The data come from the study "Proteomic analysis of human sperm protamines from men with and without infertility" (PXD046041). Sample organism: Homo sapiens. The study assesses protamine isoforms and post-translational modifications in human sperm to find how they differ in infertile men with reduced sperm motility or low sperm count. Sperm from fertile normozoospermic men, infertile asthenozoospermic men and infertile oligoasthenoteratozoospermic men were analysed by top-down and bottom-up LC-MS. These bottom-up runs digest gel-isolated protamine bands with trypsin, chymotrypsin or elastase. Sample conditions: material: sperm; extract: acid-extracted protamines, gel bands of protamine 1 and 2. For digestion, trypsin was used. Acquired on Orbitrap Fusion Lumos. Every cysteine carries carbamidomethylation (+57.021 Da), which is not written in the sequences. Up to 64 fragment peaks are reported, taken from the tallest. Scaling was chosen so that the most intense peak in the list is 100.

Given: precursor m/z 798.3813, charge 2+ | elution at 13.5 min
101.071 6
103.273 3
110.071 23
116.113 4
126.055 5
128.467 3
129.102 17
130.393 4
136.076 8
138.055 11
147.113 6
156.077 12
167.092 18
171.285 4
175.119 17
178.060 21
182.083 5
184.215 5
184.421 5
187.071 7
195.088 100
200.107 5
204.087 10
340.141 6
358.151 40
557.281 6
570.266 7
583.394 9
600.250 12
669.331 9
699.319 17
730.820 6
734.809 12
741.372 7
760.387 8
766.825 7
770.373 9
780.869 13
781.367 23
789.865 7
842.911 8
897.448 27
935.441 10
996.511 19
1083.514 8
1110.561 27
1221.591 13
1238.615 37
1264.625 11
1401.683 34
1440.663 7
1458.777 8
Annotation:
y1 +H: 156.077
y4 +REE: 570.266
y5 +V: 669.331
y7 +VE: 897.448
y8 +V: 996.511
y9 +N: 1110.561
y10 +Q: 1238.615
y11 +Y: 1401.683
b2 +GH: 195.088
b3 +Y: 358.151
b5 +QN: 600.250
b6 +V: 699.319
b12: 1440.663
y10-NH3: 1221.591
b3-H2O: 340.141
b7-NH3: 781.367
a2: 167.092
prec-NH3++: 789.865
imm(Q): 101.071
imm(H): 110.071
imm(Y): 136.076
Possible sequences:
1. GHYQNVVEVREEH	0.99
Molecular formula: C68H102N22O23 | Error: -0.5 ppm | Source protein: Semenogelin-1 (SEMG1, P04279) | Taxon: Homo sapiens | Specificity: one end was not made by the enzyme